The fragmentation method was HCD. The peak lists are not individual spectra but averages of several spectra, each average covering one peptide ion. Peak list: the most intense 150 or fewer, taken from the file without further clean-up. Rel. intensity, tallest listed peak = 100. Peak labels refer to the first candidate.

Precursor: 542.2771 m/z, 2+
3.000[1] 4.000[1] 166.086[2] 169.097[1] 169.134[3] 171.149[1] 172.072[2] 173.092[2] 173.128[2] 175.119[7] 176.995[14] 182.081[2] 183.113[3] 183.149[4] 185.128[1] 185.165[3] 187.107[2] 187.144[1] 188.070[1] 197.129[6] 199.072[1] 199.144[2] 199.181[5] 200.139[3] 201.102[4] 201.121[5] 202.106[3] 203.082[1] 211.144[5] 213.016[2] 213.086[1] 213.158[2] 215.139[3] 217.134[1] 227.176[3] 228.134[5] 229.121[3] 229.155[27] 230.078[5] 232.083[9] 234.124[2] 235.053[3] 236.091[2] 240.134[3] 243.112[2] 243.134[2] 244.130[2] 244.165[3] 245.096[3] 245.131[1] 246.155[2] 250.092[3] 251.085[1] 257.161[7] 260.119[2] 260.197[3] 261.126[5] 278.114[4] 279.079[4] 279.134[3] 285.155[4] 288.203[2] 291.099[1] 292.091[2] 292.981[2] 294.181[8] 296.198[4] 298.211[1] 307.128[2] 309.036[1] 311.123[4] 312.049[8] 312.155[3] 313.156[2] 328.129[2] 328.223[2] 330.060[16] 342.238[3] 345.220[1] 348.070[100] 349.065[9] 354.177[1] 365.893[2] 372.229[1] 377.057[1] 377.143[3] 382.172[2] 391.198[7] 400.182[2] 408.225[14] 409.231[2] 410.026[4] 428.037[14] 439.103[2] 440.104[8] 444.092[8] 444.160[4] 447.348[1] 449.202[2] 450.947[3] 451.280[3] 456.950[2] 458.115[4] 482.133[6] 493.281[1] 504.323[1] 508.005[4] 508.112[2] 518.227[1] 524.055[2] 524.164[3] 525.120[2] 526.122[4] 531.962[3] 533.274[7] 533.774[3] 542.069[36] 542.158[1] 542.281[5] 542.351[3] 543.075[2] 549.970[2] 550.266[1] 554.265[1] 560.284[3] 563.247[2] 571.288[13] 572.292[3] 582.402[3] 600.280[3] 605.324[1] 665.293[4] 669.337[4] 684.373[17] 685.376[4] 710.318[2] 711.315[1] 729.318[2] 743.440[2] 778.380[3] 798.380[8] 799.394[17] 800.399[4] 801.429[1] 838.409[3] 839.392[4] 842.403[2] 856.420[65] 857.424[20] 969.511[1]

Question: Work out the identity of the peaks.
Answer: 294.181 is y2, 408.225 is y3, 571.288 is y4, 684.373 is y5, 799.394 is y6, 856.420 is y7, 969.511 is y8, 228.134 is b3, 285.155 is b4, 400.182 is b5, 391.198 is y3-NH3, 554.265 is y4-NH3, 838.409 is y7-H2O, 839.392 is y7-NH3, 382.172 is b5-H2O, 200.139 is a3, 257.161 is a4, 533.274 is parent-H2O^2, 542.281 is parent^2, 449.202 is internal GDLY, 409.231 is y3 isotope, 533.774 is parent-H2O^2 isotope, 572.292 is y4 isotope, 685.376 is y5 isotope, 800.399 is y6 isotope, 857.424 is y7 isotope

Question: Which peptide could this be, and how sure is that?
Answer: GGIGDLYNFK
Chance of being right: 99%